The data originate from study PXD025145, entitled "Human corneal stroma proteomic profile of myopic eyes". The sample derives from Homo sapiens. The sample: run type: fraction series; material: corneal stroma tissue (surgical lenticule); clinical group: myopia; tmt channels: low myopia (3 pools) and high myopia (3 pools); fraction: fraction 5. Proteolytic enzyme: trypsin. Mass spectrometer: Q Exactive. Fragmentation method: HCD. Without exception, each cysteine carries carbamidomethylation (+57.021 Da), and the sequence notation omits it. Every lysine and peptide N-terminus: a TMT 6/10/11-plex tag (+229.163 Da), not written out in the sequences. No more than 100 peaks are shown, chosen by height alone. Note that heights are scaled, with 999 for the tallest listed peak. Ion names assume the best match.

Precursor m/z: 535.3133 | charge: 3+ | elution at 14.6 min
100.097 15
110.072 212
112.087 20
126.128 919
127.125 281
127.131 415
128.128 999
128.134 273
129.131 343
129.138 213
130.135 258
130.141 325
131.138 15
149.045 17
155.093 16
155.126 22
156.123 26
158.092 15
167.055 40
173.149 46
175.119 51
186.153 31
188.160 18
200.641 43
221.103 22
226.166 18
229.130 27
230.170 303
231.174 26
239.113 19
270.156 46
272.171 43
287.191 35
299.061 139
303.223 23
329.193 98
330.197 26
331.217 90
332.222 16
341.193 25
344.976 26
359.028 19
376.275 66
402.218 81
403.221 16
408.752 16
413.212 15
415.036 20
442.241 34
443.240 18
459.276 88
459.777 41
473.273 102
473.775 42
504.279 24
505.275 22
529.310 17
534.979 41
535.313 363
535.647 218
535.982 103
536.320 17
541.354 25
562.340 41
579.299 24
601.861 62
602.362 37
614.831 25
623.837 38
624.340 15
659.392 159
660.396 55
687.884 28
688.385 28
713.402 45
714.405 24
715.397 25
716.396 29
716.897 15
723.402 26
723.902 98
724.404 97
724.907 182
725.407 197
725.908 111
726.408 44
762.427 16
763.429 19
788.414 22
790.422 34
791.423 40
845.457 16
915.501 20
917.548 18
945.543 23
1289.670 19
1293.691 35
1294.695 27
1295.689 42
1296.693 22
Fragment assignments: reporter (126.128), reporter (127.125), reporter (127.131), reporter (128.128), reporter (128.134), reporter (129.131), reporter (129.138), reporter (130.135), reporter (130.141), reporter (131.138), cleaved tag (230.170), cleaved tag M+1 (231.174), b1 (287.191), y1 (376.275), b2 (402.218), b2 M+1 (403.221), b4(2+) (408.752), b5(2+) (473.273), b5(2+) M+1 (473.775), precursor-H2O(3+) (529.310), precursor(3+) (535.313), precursor(3+) M+1 (535.647), precursor(3+) M+2 (535.982), precursor(3+) M+3 (536.320), y3 (562.340), y7(2+) (601.861), y7(2+) M+1 (602.362), b8(2+) (614.831), y4 (659.392), y4 M+1 (660.396), y6 (845.457), a5 (917.548), b5 (945.543)
Leading candidate: GDKGEPGEK
Probability: 0.99
Alternatives: none close
Chemical formula: C61[13C]12H121N14[15N]3O22
Precursor mass error: -0.3 ppm
Cleavages seen: 7 of 8
Order not fixed by the main ion series: G7-E8